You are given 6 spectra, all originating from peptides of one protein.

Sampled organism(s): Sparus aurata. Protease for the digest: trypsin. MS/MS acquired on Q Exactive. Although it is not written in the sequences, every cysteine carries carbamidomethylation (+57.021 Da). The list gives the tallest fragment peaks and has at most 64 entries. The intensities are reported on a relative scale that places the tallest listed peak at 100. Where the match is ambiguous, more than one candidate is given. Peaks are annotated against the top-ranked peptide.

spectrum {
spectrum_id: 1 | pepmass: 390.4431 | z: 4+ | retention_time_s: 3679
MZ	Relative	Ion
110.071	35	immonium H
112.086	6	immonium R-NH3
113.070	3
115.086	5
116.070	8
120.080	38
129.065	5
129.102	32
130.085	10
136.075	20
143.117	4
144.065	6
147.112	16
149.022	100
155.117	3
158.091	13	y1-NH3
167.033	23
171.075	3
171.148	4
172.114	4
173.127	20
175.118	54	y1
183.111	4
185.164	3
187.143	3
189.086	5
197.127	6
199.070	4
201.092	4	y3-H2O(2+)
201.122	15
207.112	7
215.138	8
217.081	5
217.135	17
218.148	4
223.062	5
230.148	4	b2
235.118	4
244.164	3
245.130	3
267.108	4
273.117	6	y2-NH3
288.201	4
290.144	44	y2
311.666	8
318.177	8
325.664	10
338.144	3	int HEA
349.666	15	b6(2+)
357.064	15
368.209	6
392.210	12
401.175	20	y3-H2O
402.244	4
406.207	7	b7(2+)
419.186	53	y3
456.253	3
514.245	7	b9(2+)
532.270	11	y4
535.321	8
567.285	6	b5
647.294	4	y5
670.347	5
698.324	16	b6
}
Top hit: TKHEAMITDLEDR
P(correct): 0.99

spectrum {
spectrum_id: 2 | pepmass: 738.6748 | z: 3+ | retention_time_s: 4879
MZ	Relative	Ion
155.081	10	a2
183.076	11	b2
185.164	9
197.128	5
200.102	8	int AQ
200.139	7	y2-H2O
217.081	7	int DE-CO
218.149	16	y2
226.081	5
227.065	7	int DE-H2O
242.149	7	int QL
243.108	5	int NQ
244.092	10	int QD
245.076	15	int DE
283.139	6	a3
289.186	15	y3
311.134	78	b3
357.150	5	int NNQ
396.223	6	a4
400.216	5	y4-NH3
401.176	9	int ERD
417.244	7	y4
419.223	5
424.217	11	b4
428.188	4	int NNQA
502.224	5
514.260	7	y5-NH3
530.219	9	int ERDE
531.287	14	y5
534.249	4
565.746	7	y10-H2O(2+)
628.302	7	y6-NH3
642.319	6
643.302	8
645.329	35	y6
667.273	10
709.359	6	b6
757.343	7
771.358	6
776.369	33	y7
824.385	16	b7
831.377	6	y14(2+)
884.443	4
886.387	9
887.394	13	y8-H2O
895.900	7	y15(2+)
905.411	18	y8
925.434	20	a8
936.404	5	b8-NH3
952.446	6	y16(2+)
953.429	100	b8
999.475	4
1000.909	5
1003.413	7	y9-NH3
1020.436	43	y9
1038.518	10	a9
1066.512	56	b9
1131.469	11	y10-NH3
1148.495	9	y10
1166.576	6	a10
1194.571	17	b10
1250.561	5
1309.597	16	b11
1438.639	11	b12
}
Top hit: (pyro)-QAQLERDELQDEMNNQAAK
P(correct): 0.99

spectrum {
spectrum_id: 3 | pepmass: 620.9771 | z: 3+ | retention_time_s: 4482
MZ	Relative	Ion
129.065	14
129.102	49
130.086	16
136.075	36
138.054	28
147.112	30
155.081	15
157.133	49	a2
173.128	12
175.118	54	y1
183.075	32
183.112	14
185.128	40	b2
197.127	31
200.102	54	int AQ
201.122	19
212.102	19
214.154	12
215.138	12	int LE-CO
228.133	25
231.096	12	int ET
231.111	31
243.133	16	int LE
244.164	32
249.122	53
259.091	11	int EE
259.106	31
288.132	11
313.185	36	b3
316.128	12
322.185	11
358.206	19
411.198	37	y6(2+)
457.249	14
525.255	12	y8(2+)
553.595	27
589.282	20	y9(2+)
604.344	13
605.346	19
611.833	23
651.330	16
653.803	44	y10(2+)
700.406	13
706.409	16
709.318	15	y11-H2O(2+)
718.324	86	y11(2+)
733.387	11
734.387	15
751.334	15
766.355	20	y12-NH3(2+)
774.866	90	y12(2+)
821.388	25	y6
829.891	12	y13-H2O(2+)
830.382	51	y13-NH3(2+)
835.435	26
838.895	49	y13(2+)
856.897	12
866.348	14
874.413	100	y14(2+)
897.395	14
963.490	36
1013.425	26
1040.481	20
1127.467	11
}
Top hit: IAQLEEQLDMETRER
P(correct): 0.99

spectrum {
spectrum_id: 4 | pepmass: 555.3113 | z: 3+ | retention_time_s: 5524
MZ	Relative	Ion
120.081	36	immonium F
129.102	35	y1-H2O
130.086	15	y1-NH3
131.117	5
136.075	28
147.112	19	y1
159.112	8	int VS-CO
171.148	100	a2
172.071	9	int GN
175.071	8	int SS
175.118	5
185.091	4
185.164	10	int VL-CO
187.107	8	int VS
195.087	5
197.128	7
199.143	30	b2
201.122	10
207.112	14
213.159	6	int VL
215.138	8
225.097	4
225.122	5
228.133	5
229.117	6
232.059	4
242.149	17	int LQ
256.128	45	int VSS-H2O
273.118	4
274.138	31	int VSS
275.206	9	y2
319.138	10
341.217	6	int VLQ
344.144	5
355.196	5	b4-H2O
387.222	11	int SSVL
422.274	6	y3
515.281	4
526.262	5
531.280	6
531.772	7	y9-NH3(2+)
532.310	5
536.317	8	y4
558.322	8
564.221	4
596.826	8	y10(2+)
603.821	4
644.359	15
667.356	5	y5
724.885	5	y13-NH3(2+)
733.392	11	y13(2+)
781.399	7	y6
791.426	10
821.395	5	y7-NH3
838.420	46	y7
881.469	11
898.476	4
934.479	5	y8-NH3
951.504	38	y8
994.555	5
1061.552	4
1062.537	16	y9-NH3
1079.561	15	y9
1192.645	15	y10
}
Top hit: VVSSVLQLGNMNFKK
P(correct): 0.99

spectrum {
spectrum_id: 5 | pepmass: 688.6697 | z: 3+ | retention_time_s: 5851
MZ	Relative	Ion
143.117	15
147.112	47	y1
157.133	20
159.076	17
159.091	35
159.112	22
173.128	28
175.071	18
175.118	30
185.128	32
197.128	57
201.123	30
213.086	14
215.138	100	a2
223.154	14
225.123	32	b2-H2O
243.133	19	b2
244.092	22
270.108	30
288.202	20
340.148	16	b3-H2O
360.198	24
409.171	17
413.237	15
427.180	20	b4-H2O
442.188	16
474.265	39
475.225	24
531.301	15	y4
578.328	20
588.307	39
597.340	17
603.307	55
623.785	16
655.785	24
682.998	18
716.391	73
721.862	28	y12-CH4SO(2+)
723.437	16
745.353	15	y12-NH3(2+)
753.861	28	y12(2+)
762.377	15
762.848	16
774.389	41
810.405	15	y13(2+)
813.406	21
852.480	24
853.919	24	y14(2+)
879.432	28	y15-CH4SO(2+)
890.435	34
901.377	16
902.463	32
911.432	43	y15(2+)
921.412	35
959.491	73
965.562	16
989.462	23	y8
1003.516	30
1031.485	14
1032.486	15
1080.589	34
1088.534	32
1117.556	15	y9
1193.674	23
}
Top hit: ELDSLM(ox)EIKDDLDRNNK
P(correct): 0.99
Probably co-isolated: ASEEGWLEGELR [z=2] - b2 (159.08); y1 (175.12); y2 (288.20); y4 (474.27); y5 (603.31); y6 (716.39); y8 (959.49); y9 (1088.53)

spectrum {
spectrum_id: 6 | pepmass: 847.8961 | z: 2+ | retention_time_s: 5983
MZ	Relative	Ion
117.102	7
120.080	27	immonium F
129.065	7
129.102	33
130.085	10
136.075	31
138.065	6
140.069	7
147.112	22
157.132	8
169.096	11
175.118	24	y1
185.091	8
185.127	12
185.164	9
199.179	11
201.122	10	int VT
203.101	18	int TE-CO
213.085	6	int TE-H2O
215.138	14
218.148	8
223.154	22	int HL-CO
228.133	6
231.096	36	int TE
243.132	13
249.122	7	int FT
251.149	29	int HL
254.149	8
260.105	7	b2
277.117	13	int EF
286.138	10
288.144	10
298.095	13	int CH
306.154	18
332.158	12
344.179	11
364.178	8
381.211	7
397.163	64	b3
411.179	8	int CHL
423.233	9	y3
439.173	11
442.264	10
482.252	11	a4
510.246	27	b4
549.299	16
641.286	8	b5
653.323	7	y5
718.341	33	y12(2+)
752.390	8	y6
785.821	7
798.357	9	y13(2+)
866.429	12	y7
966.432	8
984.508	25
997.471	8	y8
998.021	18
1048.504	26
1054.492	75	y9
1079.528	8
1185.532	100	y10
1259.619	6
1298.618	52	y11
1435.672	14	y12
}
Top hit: VCHLMGMNVTEFTR
P(correct): 0.99

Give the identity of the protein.
Myosin-9 (MYH9, A0A671YF00).